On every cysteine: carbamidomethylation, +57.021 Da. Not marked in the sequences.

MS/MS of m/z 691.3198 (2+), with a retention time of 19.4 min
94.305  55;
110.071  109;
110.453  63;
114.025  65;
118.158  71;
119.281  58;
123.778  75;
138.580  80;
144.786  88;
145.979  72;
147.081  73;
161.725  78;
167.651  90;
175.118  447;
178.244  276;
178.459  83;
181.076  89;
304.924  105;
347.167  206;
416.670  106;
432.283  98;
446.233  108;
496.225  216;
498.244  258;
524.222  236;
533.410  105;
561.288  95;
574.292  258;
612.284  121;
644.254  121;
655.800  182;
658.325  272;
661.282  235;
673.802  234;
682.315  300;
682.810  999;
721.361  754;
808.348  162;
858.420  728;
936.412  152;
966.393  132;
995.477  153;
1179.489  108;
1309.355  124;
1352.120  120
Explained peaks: parent-NH3++ 682.81 | y6 721.36 | y7 858.42 | y1 175.12 | parent-H2O++ 682.32 | y5 574.29 | y8++ 498.24 | b5 524.22 | b6 661.28 | a5 496.23 | y3 347.17 | y11++ 655.80 | b7 808.35 | y8 995.48 | b8 936.41 | y10++ 612.28 | b6-NH3 644.25 | immonium H 110.07 | y4 446.23
Suggested sequence: ASNNHHFQVGDR
Estimated probability: 0.99
PTMs: none; Elemental formula: C57H84N22O19; Theoretical neutral mass: 1380.6283 Da; Precursor error: -2.4 ppm; Explained intensity: 67%; Cleavages seen: 9 of 11; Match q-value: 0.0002; Neutral mass: 1380.625 Da; Cleavage: one end was not made by the enzyme; Stretches of unproven order: G10-D11

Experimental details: This one is from Prevotella intermedia ATCC 25611 = DSM 20706. Conditions of this sample: strain: ATCC 25611. Digestion protease: trypsin. Data were collected on Orbitrap Fusion Lumos.